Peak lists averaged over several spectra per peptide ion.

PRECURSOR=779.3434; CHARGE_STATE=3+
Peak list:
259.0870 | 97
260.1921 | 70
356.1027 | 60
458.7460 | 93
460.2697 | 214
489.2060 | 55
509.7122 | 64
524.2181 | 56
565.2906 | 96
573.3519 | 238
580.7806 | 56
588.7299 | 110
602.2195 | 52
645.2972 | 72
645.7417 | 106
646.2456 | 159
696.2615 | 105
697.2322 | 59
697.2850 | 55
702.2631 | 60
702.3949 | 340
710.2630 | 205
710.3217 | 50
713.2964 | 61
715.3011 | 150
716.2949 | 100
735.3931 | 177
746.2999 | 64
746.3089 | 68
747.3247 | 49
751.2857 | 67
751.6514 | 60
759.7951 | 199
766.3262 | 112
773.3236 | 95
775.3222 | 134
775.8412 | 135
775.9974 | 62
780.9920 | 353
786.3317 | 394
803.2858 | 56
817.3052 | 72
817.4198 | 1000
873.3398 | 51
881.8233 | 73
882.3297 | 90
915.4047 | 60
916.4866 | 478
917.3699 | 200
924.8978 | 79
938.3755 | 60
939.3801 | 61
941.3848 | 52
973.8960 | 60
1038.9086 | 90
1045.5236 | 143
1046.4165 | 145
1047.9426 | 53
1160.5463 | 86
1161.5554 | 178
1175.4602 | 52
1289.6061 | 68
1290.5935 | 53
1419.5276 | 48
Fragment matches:
m/z 260.19: y2 +IK
m/z 460.27: y4 +AE
m/z 573.35: y5 +I
m/z 702.39: y6 +E
m/z 817.42: y7 +D
m/z 916.49: y8 +V
m/z 458.75: y8^2
m/z 1045.52: y9 +E
m/z 1160.55: y10 +D
m/z 580.78: y10^2
m/z 1289.61: y11 +E
m/z 645.30: y11^2
m/z 775.32: y13^2 +ME
m/z 716.29: b6
m/z 524.22: b9^2 +AME
m/z 588.73: b10^2 +E
m/z 646.25: b11^2 +D
m/z 882.33: b15^2
m/z 1038.91: b18^2 +IAE
m/z 766.33: y13-18^2
m/z 915.40: y16-17^2
m/z 702.26: b12-17^2
m/z 751.29: b13-18^2
m/z 873.34: b15-18^2
m/z 773.32: parent-18^3
m/z 259.09: int(EE)
m/z 1290.59: y11+i
ID: MKDN[+0.9840]PEAMEEDEVDEIAEIK (confidence 99%)
Mods: deamidation on N4 | Formula: C96H154N22O41S2 | Theoretical neutral mass: 2335.0083 Da | Share of listed intensity explained: 52% | Order not shown by the fragments: M1-E6, M8-E9, A17-E18, I19-K20

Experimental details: In terms of species, the sample is from Zea mays. Tandem mass spectra were obtained by CID.